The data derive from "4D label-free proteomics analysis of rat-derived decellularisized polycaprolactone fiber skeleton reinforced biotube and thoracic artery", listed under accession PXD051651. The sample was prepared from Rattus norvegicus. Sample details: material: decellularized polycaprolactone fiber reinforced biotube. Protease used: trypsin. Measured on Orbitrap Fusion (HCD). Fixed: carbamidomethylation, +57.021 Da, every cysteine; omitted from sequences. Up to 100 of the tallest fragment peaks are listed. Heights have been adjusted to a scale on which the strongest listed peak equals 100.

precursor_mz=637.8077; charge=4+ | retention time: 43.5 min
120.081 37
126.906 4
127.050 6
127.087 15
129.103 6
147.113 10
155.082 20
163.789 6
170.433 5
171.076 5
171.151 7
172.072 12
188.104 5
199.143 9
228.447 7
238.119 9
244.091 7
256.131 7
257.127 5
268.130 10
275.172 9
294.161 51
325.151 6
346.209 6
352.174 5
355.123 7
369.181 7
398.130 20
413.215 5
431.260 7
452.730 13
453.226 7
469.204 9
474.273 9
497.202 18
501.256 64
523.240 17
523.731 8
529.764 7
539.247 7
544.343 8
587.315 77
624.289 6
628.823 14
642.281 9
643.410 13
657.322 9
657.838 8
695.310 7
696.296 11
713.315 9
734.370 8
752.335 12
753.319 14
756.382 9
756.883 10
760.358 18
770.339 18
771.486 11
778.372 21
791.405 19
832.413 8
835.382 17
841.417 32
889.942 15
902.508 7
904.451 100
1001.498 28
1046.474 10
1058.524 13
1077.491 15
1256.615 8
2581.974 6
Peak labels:
147.113 y1
275.172 y3
346.209 y4
474.273 y6
587.315 y7
294.161 y7++
734.370 y8
791.405 y9
904.451 y10
452.730 y10++
1001.498 y11
501.256 y11++
1058.524 y12
529.764 y12++
1256.615 y14
628.823 y14++
657.322 y15++
756.382 y17++
841.417 y19++
889.942 y20++
172.072 b2
642.281 b8
713.315 b9
770.339 b10
129.103 y1-H2O
832.413 y19-H2O++
398.130 b5-NH3
497.202 b6-NH3
695.310 b9-H2O
696.296 b9-NH3
752.335 b10-H2O
753.319 b10-NH3
127.087 int GP-CO
155.082 int GP
171.076 int P[Oxidation]G
238.119 int GPT-H2O
244.091 int DGA
256.131 int GPT
268.130 int GPP[Oxidation]
325.151 int GPP[Oxidation]G
120.081 imm F
756.883 y17++ isotope
Rank 1: GNDGAVGAAGPP[Oxidation]GPTGPTGPP[Oxidation]GFP[Oxidation]GAAGAK
How sure: 70%
Neutral mass: 2547.202 Da